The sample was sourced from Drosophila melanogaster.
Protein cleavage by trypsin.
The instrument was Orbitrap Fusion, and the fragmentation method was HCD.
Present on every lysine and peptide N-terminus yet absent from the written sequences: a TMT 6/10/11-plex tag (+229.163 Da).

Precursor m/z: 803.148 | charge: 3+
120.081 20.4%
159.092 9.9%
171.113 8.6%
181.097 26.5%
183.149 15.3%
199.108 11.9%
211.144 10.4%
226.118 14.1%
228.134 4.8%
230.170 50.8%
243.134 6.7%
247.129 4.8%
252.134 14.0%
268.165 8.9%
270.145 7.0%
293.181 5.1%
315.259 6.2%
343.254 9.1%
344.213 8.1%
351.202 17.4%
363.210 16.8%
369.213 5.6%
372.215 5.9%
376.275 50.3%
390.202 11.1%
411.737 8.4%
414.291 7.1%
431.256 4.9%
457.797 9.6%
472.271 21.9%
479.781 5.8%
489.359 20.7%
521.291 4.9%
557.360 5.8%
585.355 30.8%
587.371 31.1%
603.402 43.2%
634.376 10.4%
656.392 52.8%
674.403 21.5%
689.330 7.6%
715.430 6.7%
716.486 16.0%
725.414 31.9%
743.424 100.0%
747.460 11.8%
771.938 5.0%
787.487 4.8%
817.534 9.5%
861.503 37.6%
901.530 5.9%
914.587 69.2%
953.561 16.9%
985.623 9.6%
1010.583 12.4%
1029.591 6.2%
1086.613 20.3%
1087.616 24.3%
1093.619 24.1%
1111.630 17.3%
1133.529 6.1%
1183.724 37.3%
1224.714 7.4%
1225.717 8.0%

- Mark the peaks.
  376.275,y1 +K
489.359,y2 +L
603.402,y3 +N
716.486,y4 +I
817.534,y5 +T
914.587,y6 +P
457.797,y6(2+)
985.623,y7 +A
1183.724,y9 +PT
344.213,b1 +N
472.271,b2 +Q
585.355,b3 +L
656.392,b4 +A
743.424,b5 +S
953.561,b7 +PI
1010.583,b8 +G
1111.630,b9 +T
1224.714,b10 +L
725.414,b5-H2O
1093.619,b9-H2O
557.360,a3
715.430,a5
171.113,IG internal
181.097,PT-H2O internal
183.149,PI-CO internal
199.108,PT internal
211.144,PI internal
228.134,IN internal
252.134,PTA-H2O internal
268.165,PIG internal
270.145,PTA internal
369.213,LASP internal
230.170,whole tag
1225.717,b10+i

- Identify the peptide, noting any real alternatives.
  NQLASPIGTLPTAPTINLK
How sure: confident

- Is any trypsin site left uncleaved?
  No, none.